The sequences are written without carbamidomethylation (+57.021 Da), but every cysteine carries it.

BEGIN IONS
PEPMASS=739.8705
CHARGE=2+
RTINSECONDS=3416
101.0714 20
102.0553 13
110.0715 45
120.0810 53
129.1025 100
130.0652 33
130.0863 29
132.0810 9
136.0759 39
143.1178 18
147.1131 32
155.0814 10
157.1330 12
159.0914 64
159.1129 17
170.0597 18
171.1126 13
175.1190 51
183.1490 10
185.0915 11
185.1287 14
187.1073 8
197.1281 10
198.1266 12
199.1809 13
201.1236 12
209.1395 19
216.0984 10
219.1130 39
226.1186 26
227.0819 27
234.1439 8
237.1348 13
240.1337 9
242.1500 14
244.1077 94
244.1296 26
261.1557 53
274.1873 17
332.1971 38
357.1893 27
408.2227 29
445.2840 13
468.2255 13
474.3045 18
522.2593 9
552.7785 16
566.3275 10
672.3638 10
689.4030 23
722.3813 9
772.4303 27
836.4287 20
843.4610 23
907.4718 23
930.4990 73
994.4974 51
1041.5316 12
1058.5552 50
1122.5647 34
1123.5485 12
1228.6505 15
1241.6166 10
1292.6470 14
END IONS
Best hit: WGIQSAM[+15.9949]NTSIVR - 0.90
PTMs: oxidation on M7
Formula: C63H103N19O20S
Theoretical neutral mass: 1477.7347 Da
Precursor error: -5.6 ppm
Matched intensity: 40%
Protein: DnaJ homolog subfamily C member 11 (DNAJC11, Q9NVH1)
Residues: 274-286
Organism: Homo sapiens
Measured neutral mass: 1477.726 Da
Stretches of unproven order: N8-T9, S10-I11
Ions assigned: [(244.11, "b2+"), (930.50, "y9-CH4SO+"), (159.09, "W immonium"), (994.50, "y9+"), (175.12, "y1+"), (1058.56, "y10-CH4SO+"), (1122.56, "y10+"), (357.19, "b3+"), (772.43, "y7-CH4SO+"), (689.40, "y6+"), (907.47, "y8+"), (101.07, "Q immonium"), (836.43, "y7+"), (474.30, "y4+"), (274.19, "y2+"), (552.78, "y10-H2O++"), (1292.65, "y12+"), (468.23, "b4-NH3+"), (672.36, "y6-NH3+")]

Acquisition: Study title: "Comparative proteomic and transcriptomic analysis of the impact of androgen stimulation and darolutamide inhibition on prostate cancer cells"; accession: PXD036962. The sample under study is from Homo sapiens. The sample: strain: VCaP; material: prostate cancer cell line. Enzymatic digestion was performed using trypsin. Fragment spectra were generated by HCD and measured on Q Exactive Plus.